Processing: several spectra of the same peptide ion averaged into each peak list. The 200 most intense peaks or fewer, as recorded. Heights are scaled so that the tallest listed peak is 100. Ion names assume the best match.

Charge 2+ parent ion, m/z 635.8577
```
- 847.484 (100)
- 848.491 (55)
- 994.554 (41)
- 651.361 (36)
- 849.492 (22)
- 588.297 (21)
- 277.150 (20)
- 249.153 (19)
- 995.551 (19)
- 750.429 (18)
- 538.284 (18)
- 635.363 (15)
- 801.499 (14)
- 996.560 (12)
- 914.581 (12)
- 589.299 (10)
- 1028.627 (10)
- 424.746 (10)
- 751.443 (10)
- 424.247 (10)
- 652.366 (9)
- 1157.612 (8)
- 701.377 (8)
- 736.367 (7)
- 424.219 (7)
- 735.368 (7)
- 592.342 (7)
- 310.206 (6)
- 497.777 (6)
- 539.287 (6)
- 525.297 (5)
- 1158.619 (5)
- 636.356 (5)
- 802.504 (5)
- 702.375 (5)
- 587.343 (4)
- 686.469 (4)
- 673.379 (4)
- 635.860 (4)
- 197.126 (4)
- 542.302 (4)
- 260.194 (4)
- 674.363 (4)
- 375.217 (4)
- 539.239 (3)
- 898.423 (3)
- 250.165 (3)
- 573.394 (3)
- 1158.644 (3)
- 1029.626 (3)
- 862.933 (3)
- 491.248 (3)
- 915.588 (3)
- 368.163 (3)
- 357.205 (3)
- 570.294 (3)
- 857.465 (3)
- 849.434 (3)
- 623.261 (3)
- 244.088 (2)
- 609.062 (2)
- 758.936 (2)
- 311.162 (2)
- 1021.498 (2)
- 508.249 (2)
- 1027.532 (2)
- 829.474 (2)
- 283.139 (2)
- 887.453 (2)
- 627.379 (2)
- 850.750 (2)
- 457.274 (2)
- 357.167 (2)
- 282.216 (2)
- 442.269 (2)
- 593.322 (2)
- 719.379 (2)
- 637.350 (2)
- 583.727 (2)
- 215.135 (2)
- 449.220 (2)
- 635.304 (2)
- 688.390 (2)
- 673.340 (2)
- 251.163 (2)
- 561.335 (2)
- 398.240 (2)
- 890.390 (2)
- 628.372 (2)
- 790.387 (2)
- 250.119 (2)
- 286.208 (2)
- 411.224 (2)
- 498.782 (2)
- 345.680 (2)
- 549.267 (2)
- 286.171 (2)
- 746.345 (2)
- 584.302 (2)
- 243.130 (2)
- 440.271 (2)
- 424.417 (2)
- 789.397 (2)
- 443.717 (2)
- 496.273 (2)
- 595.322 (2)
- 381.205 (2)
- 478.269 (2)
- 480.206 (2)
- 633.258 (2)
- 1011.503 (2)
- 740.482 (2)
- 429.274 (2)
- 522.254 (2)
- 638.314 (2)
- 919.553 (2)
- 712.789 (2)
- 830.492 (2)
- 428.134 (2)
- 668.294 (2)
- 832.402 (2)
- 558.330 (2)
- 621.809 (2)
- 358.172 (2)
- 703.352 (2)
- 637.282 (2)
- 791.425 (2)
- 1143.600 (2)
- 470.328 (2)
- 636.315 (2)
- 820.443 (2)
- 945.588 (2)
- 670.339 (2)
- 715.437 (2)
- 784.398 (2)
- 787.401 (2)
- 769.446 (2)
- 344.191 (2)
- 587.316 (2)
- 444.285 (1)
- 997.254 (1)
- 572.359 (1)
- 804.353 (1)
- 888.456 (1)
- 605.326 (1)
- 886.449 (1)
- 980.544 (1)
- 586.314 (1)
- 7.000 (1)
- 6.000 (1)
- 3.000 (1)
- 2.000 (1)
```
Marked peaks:
260.194	y2 +IK
375.217	y3 +D
538.284	y4 +Y
651.361	y5 +I
750.429	y6 +V
847.484	y7 +P
424.247	y7^2
994.554	y8 +F
497.777	y8^2
1157.612	y9 +Y
277.150	b2 +IY
424.219	b3 +F
1011.503	b8
357.205	y3-H2O
829.474	y7-H2O
570.294	y9-H2O^2
249.153	a2
635.860	precursor^2
197.126	internal-PV
310.206	internal-PVI
344.191	internal-FPV
457.274	internal-FPVI
491.248	internal-VIYD
588.297	internal-PVIYD
701.377	internal-PVIYDI
424.746	y7^2 13C
539.287	y4 13C
589.299	internal-PVIYD 13C
636.356	precursor^2 13C
652.366	y5 13C
702.375	internal-PVIYDI 13C
751.443	y6 13C
848.491	y7 13C
849.492	y7 13C2
995.551	y8 13C
996.560	y8 13C2
1158.619	y9 13C
Interpretation: IYFPVIYDIK, probability 99%
Theoretical neutral mass: 1269.7009 Da | Share of listed intensity explained: 63%

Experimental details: The origin of the sample is Zea mays. How were the ions fragmented? By CID.